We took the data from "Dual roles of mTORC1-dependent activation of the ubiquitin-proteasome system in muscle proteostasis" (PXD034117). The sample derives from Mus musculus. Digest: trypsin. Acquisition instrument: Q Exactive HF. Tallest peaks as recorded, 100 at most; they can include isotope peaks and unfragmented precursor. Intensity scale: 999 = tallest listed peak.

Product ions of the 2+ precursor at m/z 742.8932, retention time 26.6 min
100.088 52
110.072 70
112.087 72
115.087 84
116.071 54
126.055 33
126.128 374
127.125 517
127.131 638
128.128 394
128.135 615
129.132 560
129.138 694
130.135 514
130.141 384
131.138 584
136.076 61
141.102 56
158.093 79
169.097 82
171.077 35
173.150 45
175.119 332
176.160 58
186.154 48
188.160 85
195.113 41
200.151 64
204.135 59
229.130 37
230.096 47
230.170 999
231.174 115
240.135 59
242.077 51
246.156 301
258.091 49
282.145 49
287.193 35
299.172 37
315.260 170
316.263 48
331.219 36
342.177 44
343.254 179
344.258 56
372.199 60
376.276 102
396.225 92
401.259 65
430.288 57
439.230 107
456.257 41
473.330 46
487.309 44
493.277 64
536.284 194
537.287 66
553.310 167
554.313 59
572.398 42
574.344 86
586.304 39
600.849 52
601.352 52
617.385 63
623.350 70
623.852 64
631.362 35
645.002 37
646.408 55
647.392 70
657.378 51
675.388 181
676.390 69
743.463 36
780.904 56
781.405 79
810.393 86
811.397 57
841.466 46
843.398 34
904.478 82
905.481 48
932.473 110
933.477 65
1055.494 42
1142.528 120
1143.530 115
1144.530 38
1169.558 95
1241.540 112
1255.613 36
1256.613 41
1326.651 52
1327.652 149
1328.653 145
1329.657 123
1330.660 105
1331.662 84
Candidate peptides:
1) [+229.1629]-ISGSTPC[+57.0215]PPPSR (prob. 99%)
Calculated monoisotopic mass: 1483.7656 Da | Precursor error: +4.2 ppm | Cleavages seen: 8 of 11 | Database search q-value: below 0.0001 | From protein: Xin actin-binding repeat-containing protein 1 (Xirp1, O70373) | Location: 991-1002 | Organism: Mus musculus | Order taken from the database: P6-C7, P9-S11
Peak labels:
230.170: tag ion
129.138: tag reporter
127.131: tag reporter
128.135: tag reporter
131.138: tag reporter
129.132: tag reporter
127.125: tag reporter
130.135: tag reporter
128.128: tag reporter
130.141: tag reporter
126.128: tag reporter
175.119: y1
536.284: y5-NH3
675.388: b5
343.254: b1
315.260: a1
553.310: y5
1142.528: y11
1143.530: y11 13C
231.174: tag ion 13C
932.473: b7
439.230: y4-NH3
574.344: b4
810.393: y7
904.478: a7
158.093: y1-NH3
112.087: immonium R-NH3
647.392: a5
676.390: b5 13C
537.287: y5-NH3 13C
933.477: b7 13C
554.313: y5 13C
811.397: y7 13C
430.288: b2
344.258: b1 13C
657.378: b5-H2O
282.145: int. PPS
316.263: a1 13C
905.481: a7 13C
342.177: y3-NH3
487.309: b3
1055.494: y10
456.257: y4
1144.530: y11 13C2